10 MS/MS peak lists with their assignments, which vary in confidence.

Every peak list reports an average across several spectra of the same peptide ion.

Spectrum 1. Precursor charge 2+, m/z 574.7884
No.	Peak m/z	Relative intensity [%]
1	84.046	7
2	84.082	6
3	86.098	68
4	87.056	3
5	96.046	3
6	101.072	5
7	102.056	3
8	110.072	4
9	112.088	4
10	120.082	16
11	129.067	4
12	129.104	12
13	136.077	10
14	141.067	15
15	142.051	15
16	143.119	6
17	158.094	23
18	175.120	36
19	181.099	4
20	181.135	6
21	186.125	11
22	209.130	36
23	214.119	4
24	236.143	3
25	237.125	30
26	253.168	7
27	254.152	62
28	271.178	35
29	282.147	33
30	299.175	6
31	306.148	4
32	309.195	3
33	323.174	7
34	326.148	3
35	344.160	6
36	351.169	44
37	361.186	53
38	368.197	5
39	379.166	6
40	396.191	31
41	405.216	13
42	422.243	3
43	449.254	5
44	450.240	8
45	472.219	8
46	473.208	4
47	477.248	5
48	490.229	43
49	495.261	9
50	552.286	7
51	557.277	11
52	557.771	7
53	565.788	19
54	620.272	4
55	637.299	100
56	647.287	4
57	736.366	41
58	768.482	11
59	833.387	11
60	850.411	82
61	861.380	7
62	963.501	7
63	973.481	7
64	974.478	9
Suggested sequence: (+57.02)-QLNVFEGER
Confidence: 99%
Lower-ranked matches: n/a
Modifications: carbamidomethylation on the N-terminus
Backbone bonds with an ion: 7 of 8
Protein match: DNA-directed RNA polymerase subunit beta' (rpoC, P0A8T7)
Location: 1195-1203
Taxon: Escherichia coli
Residues the ladder does not order: G7-E8
Ions assigned:
  637.299 y5
  850.411 y7
  86.098 imm(L/I)
  361.186 y3
  490.229 y4
  736.366 y6
  175.120 y1
  271.178 a2
  282.147 b2-NH3
  396.191 b3-NH3
  158.094 a1
  565.788 precursor-H2O^2
  120.082 imm(F)
  833.387 y7-NH3
  186.125 internal NV-CO
  495.261 b4-NH3
  472.219 y4-H2O
  84.046 imm(E-H2O)
  963.501 y8
  344.160 y3-NH3
  299.175 b2
  101.072 imm(Q)
  473.208 y4-NH3
  620.272 y5-NH3
  214.119 internal NV
  112.088 imm(R-NH3)
  87.056 imm(N)
  102.056 imm(E)

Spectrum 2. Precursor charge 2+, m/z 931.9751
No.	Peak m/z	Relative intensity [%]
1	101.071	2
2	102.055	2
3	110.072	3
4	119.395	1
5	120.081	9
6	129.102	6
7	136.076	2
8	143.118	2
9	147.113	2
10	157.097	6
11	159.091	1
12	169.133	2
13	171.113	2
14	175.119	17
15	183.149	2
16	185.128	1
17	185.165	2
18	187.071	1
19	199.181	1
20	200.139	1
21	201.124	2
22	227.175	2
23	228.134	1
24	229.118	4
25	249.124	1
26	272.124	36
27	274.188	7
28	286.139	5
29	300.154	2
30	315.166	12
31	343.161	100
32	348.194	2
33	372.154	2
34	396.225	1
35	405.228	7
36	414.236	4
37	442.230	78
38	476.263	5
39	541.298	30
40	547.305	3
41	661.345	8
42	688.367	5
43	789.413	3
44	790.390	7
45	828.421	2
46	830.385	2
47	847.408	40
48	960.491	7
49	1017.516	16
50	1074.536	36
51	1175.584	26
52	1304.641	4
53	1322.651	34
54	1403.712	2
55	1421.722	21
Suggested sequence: (+43.01)-LDAVVFTGGIGENAAMVR
Confidence: 99%
Lower-ranked matches: n/a
Modifications: carbamylation on the N-terminus
Backbone bonds with an ion: 17 of 17
Protein match: Acetate kinase (ackA, P0A6A3)
Location: 325-342
Taxon: Escherichia coli
Residues the ladder does not order: none
Ions assigned:
  343.161 b3
  442.230 b4
  847.408 y8
  1074.536 y11
  272.124 b2
  1322.651 y13
  541.298 b5
  1175.584 y12
  1421.722 y14
  175.119 y1
  1017.516 y10
  315.166 a3
  120.081 imm(F)
  661.345 y6
  790.390 y7
  960.491 y9
  405.228 y3
  274.188 y2
  129.102 a1
  157.097 b1
  476.263 y4
  286.139 internal DAV
  688.367 b6
  1304.641 y13-H2O
  414.236 a4
  547.305 y5
  789.413 b7
  1403.712 y14-H2O
  348.194 internal VFT
  300.154 internal IGE
  828.421 b8-H2O
  171.113 internal AV
  102.055 imm(E)
  143.118 internal AV-CO
  830.385 y8-NH3
  372.154 internal GENA
  187.071 internal DA
  228.134 internal GGI
  249.124 internal FT

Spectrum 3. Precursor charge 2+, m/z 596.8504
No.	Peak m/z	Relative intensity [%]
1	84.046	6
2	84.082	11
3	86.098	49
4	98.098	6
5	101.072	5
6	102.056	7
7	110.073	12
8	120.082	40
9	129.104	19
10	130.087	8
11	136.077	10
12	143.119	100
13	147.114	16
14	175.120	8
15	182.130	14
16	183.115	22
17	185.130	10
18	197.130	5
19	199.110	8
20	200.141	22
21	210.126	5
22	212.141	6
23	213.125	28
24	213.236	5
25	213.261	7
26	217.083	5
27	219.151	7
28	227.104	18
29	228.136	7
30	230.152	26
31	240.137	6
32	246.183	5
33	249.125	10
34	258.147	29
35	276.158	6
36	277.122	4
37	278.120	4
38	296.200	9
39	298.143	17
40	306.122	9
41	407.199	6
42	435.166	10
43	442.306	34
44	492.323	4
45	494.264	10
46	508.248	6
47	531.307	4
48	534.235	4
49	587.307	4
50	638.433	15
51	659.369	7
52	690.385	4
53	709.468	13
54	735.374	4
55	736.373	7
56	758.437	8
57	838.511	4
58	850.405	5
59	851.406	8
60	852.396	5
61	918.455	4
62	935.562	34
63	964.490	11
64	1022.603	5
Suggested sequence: (+57.02)-ISPEAPVPVVK
Confidence: 99%
Lower-ranked matches: n/a
Modifications: carbamidomethylation on the N-terminus
Backbone bonds with an ion: 8 of 10
Protein match: Bifunctional protein HldE (hldE, P76658)
Location: 32-42
Taxon: Escherichia coli
Residues the ladder does not order: P6-V7, P8-V9
Ions assigned:
  143.119 a1
  86.098 imm(L/I)
  442.306 y4
  935.562 y9
  258.147 b2
  230.152 a2
  129.104 y1-H2O
  227.104 internal PE
  298.143 internal PEA
  147.114 y1
  638.433 y6
  709.468 y7
  84.082 imm(K-NH3)
  494.264 internal PEAPV
  296.200 internal VPV
  130.087 y1-NH3
  199.110 internal PE-CO
  102.056 imm(E)
  84.046 imm(E-H2O)
  240.137 b2-H2O
  246.183 y2
  1022.603 y10
  197.130 internal PV
  838.511 y8
  492.323 internal PVPVV

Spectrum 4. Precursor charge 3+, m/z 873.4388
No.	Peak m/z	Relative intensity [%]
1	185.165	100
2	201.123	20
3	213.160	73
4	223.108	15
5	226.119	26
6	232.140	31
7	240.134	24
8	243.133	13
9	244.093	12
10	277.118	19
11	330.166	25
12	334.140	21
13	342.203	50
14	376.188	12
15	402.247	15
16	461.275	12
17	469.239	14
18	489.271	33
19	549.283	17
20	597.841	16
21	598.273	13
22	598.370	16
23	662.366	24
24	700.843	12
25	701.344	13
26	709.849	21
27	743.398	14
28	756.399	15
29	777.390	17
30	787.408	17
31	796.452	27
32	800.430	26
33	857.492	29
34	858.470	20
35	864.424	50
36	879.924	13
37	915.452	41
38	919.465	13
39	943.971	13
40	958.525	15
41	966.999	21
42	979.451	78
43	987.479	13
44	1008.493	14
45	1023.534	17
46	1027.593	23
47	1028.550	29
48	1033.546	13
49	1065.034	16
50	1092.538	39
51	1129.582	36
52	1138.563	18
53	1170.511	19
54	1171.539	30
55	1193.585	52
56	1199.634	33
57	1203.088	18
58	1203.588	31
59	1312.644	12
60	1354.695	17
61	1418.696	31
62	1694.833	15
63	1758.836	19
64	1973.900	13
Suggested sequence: IVEFIEKPDQ(+0.98)PQTLDSDIM(+15.99)AVGR
Confidence: 75%
Lower-ranked matches: IVEFIEKPDQPQ(+0.98)TLDSDIM(+15.99)AVGR (confidence 25%)
Same sequence; the site is what is uncertain.
Protein match: UTP--glucose-1-phosphate uridylyltransferase (galF, P0AAB6)
Location: 192-214
Taxon: Escherichia coli
Ions assigned under the best match:
  185.165 a2
  979.451 y9
  213.160 b2
  1193.585 y11
  864.424 y8
  342.203 b3
  915.452 y9-CH4SO
  1092.538 y10
  1129.582 y11-CH4SO
  489.271 b4
  1203.588 y21^2
  232.140 y2
  1418.696 y13
  1028.550 y10-CH4SO
  800.430 y8-CH4SO
  226.119 internal PQ
  330.166 internal TLD
  662.366 y6
  709.849 y13^2
  277.118 internal EF
  549.283 y5
  777.390 y7
  1354.695 y13-CH4SO
  598.370 y6-CH4SO
  402.247 y4
  701.344 y13-NH3^2
  243.133 internal IE
  461.275 a4
  376.188 internal VEF
  700.843 y13-H2O^2

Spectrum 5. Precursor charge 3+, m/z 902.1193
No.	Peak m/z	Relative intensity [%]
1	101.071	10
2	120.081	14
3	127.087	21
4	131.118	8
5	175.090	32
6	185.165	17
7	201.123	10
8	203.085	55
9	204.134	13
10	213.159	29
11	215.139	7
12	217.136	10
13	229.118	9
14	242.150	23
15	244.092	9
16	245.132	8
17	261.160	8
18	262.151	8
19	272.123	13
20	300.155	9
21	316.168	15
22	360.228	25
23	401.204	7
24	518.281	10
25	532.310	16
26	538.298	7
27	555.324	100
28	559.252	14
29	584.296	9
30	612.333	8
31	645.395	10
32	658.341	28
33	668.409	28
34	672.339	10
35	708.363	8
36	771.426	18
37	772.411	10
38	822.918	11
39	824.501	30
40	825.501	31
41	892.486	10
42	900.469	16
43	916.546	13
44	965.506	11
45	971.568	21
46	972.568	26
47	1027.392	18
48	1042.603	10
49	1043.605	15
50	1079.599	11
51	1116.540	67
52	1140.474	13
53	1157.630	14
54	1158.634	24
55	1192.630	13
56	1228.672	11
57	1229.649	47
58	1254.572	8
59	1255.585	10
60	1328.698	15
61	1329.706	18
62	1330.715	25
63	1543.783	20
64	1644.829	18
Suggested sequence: TVHCCELQDILQNQYSALITNIGK
Confidence: 90%
Lower-ranked matches: n/a
Modifications: none
Backbone bonds with an ion: 7 of 23
Protein match: Hydrogenase-2 large chain (hybC, P0ACE0)
Location: 429-452
Taxon: Escherichia coli
Residues the ladder does not order: T1-V2, H3-L11, Q12-Q14, S16-L18, T20-I22, G23-K24
Ions assigned:
  532.310 y5
  916.546 y9
  204.134 y2
  1079.599 y10
  101.071 imm(Q)
  1255.585 b11
  201.123 b2
  645.395 y6

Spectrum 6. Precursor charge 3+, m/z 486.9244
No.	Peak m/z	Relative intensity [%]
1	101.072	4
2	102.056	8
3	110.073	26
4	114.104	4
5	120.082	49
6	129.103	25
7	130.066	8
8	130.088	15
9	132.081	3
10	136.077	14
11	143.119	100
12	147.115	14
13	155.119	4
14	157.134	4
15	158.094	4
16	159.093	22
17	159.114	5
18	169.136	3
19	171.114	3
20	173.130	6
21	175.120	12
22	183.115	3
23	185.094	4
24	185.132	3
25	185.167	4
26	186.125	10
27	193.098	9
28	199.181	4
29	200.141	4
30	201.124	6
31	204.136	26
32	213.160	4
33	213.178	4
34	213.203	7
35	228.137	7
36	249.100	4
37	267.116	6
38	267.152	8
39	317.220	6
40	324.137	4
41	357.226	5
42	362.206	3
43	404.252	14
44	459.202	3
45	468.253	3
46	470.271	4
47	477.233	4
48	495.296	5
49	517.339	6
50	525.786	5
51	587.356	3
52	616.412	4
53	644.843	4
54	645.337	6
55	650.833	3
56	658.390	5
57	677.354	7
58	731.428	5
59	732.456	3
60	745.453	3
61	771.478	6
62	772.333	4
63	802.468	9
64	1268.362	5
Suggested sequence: (+57.02)-LGYEHADVLSLGK
Confidence: 95%
Lower-ranked matches: n/a
Modifications: carbamidomethylation on the N-terminus
Backbone bonds with an ion: 11 of 12
Protein match: Acetyltransferase YpeA (ypeA, P76539)
Location: 121-133
Taxon: Escherichia coli
Residues the ladder does not order: Y3-E4
Ions assigned:
  143.119 a1
  204.136 y2
  110.073 imm(H)
  129.103 y1-H2O
  130.088 y1-NH3
  136.077 imm(Y)
  404.252 y4
  147.115 y1
  186.125 y2-H2O
  802.468 y8
  102.056 imm(E)
  228.137 b2
  317.220 y3
  201.124 internal LS
  173.130 internal LS-CO
  517.339 y5
  267.116 internal EH
  731.428 y7
  159.114 y3^2
  525.786 y10-H2O^2
  185.167 internal VL-CO
  324.137 internal HAD
  213.160 internal VL
  249.100 internal EH-H2O
  470.271 y9^2
  200.141 a2
  616.412 y6
  644.843 y12^2
  183.115 internal LS-H2O
  171.114 b1

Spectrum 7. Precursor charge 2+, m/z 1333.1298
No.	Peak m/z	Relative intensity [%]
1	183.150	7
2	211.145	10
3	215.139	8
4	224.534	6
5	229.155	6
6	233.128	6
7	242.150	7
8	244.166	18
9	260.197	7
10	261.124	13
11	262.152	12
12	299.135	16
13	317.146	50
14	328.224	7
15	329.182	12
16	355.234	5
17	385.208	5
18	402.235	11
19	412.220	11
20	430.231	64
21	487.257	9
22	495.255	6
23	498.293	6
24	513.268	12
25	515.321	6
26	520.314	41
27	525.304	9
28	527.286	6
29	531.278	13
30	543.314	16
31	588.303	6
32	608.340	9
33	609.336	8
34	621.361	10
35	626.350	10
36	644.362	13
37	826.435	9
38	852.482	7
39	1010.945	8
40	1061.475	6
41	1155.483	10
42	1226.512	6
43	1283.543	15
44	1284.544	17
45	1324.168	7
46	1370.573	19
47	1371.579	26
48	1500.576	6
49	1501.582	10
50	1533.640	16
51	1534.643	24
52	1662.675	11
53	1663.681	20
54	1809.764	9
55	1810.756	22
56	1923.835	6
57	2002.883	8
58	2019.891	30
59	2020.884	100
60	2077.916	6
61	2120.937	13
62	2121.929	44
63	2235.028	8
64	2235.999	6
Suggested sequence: TSQLITPLFEYSGACSGCGETPYIK
Confidence: 90%
Lower-ranked matches: n/a
Modifications: none
Backbone bonds with an ion: 7 of 24
Protein match: Probable pyruvate-flavodoxin oxidoreductase (ydbK, P52647)
Location: 805-829
Taxon: Escherichia coli
Residues the ladder does not order: T1-Q3, P7-E20, P22-Y23, I24-K25
Ions assigned:
  430.231 b4
  317.146 b3
  520.314 y4
  299.135 b3-H2O
  543.314 b5
  644.362 b6
  329.182 internal SQL
  402.235 a4
  412.220 b4-H2O
  621.361 y5
  626.350 b6-H2O
  487.257 internal PLFE
  525.304 b5-H2O
  328.224 internal LIT
  260.197 y2
  515.321 a5
  355.234 internal QLI

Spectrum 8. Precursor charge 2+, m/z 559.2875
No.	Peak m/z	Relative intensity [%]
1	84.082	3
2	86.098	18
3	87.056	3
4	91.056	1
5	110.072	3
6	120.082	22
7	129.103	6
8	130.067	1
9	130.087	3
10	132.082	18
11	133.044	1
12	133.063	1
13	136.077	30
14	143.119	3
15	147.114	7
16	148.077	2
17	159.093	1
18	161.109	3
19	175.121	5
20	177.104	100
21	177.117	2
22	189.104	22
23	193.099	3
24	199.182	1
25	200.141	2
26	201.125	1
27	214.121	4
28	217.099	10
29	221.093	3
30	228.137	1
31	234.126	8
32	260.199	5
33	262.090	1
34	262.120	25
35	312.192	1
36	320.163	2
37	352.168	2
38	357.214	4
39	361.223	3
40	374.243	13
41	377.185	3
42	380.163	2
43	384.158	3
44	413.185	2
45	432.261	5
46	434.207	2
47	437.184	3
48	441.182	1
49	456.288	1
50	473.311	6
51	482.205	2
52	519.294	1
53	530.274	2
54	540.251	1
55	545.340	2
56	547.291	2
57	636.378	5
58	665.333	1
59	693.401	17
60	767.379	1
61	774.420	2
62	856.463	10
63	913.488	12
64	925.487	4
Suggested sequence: (+57.02)-FGYGYVNLK
Confidence: 99%
Lower-ranked matches: n/a
Modifications: carbamidomethylation on the N-terminus
Backbone bonds with an ion: 8 of 8
Protein match: NADH-quinone oxidoreductase subunit G (nuoG, P33602)
Location: 268-276
Taxon: Escherichia coli
Residues the ladder does not order: none
Ions assigned:
  177.104 a1
  136.077 imm(Y)
  262.120 b2
  120.082 imm(F)
  86.098 imm(L/I)
  693.401 y6
  374.243 y3
  913.488 y8
  856.463 y7
  234.126 a2
  147.114 y1
  473.311 y4
  129.103 y1-H2O
  260.199 y2
  636.378 y5
  357.214 y3-NH3
  214.121 internal VN
  87.056 imm(N)
  193.099 internal GY-CO
  130.087 y1-NH3
  221.093 internal GY
  384.158 internal YGY
  84.082 imm(K-NH3)
  377.185 internal YVN
  434.207 internal GYVN
  320.163 internal GYV
  200.141 internal NL-CO
  482.205 b4
  441.182 internal GYGY
  456.288 y4-NH3
  228.137 internal NL

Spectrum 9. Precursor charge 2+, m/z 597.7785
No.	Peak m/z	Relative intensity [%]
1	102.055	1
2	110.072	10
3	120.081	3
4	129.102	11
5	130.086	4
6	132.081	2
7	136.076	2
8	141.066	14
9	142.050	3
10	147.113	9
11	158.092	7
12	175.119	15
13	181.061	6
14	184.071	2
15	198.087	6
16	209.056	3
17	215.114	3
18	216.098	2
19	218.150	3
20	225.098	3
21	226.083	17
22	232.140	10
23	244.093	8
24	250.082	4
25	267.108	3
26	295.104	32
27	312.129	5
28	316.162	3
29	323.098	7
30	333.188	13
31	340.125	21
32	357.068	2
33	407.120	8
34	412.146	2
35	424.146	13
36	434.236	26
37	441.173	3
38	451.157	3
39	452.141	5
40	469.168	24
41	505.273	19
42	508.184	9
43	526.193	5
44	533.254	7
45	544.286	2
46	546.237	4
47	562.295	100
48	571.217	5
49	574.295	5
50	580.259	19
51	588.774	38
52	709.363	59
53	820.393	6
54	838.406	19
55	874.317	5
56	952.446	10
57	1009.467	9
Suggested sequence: (+57.02)-QGNEFGATTGR
Confidence: 99%
Lower-ranked matches: n/a
Modifications: carbamidomethylation on the N-terminus
Backbone bonds with an ion: 10 of 10
Protein match: Adenylosuccinate synthetase (purA, P0A7D4)
Location: 294-304
Taxon: Escherichia coli
Residues the ladder does not order: none
Ions assigned:
  562.295 y6
  709.363 y7
  588.774 precursor-H2O^2
  434.236 y4
  469.168 b4-NH3
  340.125 b3-NH3
  505.273 y5
  838.406 y8
  226.083 b2-NH3
  175.119 y1
  333.188 y3
  952.446 y9
  232.140 y2
  1009.467 y10
  244.093 internal NE
  158.092 a1
  820.393 y8-H2O
  120.081 imm(F)
  225.098 b2-H2O
  316.162 y3-NH3
  215.114 a2
  216.098 internal NE-CO
  544.286 y6-H2O
  102.055 imm(E)

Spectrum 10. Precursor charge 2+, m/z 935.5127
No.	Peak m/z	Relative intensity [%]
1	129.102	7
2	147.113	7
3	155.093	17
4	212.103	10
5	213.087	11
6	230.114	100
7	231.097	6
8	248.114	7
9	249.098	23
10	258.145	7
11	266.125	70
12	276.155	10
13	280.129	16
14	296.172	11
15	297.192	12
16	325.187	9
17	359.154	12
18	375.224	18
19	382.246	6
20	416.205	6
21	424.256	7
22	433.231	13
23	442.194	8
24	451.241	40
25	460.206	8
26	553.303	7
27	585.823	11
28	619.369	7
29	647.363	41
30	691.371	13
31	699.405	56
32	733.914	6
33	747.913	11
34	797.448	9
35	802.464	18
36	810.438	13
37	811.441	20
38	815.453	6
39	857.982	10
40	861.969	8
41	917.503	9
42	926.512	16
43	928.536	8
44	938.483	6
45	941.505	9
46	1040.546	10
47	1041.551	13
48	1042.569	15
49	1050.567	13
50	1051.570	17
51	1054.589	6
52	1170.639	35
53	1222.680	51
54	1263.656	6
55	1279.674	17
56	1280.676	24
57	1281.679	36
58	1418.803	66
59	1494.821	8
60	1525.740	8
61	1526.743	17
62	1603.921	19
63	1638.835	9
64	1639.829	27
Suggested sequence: HQK(+58.01)PVPALNQPGGIVEK
Confidence: 99%
Lower-ranked matches: n/a
Modifications: carboxymethylation on K3
Backbone bonds with an ion: 9 of 16
Protein match: Large ribosomal subunit protein uL24 (rplX, P60624)
Location: 45-61
Taxon: Escherichia coli
Residues the ladder does not order: H1-Q2, P4-V5, P6-A7, N9-Q10, P11-I14
Ions assigned:
  266.125 b2
  1418.803 y14
  699.405 y7
  1222.680 y12
  249.098 b2-NH3
  375.224 y3
  926.512 precursor-H2O^2
  810.438 y8-NH3
  857.982 y16-H2O^2
  276.155 y2
  212.103 internal PGG
  325.187 internal PGGI
  941.505 y9
  248.114 b2-H2O
  129.102 y1-H2O
  147.113 y1
  424.256 internal PGGIV
  258.145 y2-H2O
  553.303 internal PGGIVE
  1054.589 y10

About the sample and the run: This sample is of Escherichia coli origin. Peptide fragmentation: HCD.